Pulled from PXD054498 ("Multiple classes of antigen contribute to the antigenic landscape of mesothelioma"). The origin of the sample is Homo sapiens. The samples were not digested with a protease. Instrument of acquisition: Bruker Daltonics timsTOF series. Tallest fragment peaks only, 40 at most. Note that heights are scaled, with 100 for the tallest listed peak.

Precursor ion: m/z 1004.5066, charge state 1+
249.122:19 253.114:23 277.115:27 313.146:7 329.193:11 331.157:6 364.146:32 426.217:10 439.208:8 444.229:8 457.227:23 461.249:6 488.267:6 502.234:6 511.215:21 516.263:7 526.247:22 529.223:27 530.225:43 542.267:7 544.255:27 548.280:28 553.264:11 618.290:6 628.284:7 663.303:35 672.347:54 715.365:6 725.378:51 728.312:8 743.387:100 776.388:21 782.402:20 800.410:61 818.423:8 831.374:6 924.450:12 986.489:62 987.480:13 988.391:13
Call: EVLDSKAGW, 99%
Modified residues: none; Matched intensity: 64%; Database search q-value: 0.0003; Protein match: Retinoic acid-induced protein 1 (RAI1, Q7Z5J4); Protein positions: 906-914; Measured neutral mass: 1003.499 Da; Order not shown by the fragments: E1-V2
Peak annotations: b7 (743.387); precursor-H2O (986.489); b8 (800.410); b6 (672.347); b7-H2O (725.378); y6 (663.303); y5 (548.280); b5 (544.255); b4 (457.227); b5-H2O (526.247); y7 (776.388); b8-H2O (782.402); precursor-NH3 (987.480); b4-H2O (439.208); a5 (516.263); internal DSK-H2O (313.146); internal DSK (331.157); y4 (461.249)